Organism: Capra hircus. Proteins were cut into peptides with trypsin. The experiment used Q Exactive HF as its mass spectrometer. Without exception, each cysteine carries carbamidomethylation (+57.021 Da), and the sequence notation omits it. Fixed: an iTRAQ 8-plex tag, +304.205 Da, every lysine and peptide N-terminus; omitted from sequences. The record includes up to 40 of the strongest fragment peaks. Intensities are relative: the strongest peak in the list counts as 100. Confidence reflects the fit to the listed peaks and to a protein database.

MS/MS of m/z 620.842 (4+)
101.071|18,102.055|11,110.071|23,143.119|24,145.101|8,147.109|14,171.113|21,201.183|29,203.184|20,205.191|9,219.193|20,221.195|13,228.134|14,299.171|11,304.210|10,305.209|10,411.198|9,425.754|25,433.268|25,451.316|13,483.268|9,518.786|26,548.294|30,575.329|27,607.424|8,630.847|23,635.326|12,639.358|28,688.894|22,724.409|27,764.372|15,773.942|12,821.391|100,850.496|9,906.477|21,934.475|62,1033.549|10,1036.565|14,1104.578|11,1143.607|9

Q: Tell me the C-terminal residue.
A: K, lysine.

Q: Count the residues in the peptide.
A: Residue count: 17.

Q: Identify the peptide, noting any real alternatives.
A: QDSEGLVAVQLADQDRK
Chance of being right: 0.99
Other candidates: -

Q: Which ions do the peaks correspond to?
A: 101.071 imm Q, 102.055 imm E, 143.119 int. GL-28, 171.113 int. GL, 228.134 int. VQ, 299.171 int. AVQ, 304.210 y2^2, 305.209 tag ion, 425.754 y4^2, 433.268 b1, 451.316 y1, 483.268 y5^2, 518.786 y6^2, 548.294 b2, 575.329 y7^2, 607.424 y2, 630.847 y8-17^2, 635.326 b3, 639.358 y8^2, 688.894 y9^2, 724.409 y10^2, 764.372 b4, 773.942 y11^2, 821.391 b5, 850.496 y4, 906.477 a6, 934.475 b6, 1033.549 b7, 1036.565 y6, 1104.578 b8

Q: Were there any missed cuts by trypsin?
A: Yes, 1; the enzyme did not cut after R16.